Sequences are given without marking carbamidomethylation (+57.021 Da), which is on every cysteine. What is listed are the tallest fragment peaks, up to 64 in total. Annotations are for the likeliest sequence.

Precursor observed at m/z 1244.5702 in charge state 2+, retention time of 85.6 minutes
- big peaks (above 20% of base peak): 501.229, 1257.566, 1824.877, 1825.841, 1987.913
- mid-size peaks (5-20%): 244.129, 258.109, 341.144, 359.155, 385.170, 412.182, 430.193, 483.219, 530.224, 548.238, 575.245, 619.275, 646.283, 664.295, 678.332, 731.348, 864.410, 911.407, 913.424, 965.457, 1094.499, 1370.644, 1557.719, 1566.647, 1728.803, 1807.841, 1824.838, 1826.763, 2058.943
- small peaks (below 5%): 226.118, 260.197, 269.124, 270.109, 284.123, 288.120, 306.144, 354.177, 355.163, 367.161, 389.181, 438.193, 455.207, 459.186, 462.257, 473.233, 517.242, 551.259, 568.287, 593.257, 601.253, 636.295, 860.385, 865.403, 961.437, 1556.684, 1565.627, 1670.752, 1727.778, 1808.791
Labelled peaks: TAA-H2O internal 226.118 | TAA internal 244.129 | b3 258.109 | y2 260.197 | PGN internal 269.124 | GET-H2O internal 270.109 | GET internal 288.120 | AAY internal 306.144 | b4-H2O 341.144 | b4 359.155 | AYPG internal 389.181 | b5-H2O 412.182 | b5 430.193 | PGNW internal 455.207 | y4 462.257 | a6 473.233 | b6-H2O 483.219 | b6 501.229 | PGNWL internal 568.287 | a7 636.295 | b7-H2O 646.283 | b7 664.295 | y6 678.332 | PGNWLY internal 731.348 | y7 864.410 | y8 965.457 | y9 1094.499 | y10 1257.566 | y11 1370.644 | y13 1670.752 | y14 1727.778 | y15-NH3 1807.841 | y15 1824.838 | y16 1987.913 | y17 2058.943
Best match: AGETAAYPGNWLYETWSESDLK
Match probability: 99%
Modified residues: none
Matched intensity: 54%
Bonds covered: 15 of 21
Protein match: MSC1 protein (SMACR_07332, A0A8S8ZCX6)
Protein positions: 172-193
Species: Sordaria macrospora
Order not shown by the fragments: A1-E3, N10-W11, S17-E18, S19-D20, L21-K22

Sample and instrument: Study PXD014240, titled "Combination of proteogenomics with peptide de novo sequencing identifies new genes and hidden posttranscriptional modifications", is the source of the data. The sample material stems from Sordaria macrospora. Experimental condition: strain: R19027 (wild type); genotype: wild type; genome: PRJNA391581; material: mycelium; time: 7 days; medium: BMM liquid medium; method: trypsin digestion, pH 8. Proteins were proteolysed with trypsin.